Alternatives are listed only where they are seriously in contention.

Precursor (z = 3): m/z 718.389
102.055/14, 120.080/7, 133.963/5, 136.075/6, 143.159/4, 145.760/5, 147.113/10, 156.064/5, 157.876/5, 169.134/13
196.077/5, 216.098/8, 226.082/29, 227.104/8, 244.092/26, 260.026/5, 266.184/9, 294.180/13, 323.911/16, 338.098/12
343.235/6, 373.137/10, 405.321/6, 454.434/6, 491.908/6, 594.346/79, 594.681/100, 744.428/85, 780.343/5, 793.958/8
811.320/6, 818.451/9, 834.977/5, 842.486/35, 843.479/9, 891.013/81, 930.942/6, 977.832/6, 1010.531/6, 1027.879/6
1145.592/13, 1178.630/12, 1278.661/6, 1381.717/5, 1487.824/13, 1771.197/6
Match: ENEPPVPLVGNWRPPQPVK
Estimated probability: 0.90
Modifications: none
Monoisotopic mass: 2152.1429 Da
Matched intensity: 73%
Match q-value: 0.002
Source protein: Carbonic anhydrase 3 (Ca3, P16015)
Residues whose order the peaks leave open: E1-N2, P7-V9, G10-Q16, P17-V18
Peak annotations: a1+ 102.06; y1+ 147.11; a2+ 216.10; b2-H2O+ 226.08; internal-EP 227.10; b2+ 244.09; internal-PPV 294.18; y3+ 343.24; b3+ 373.14; y16+++ 594.35; y16+++ isotope 594.68; y13++ 744.43; y14++ 793.96; y15++ 842.49; y16++ 891.01; y10+ 1178.63; y13+ 1487.82

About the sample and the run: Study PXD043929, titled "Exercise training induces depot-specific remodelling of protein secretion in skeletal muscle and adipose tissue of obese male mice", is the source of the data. The sample originates from Mus musculus. Sample details: material: visceral (epididymal) adipose tissue explant secretome; treatment: exercise training; health: obese; medium: EX-CELL 325 PF CHO serum-free medium. Proteins were subjected to digestion with trypsin.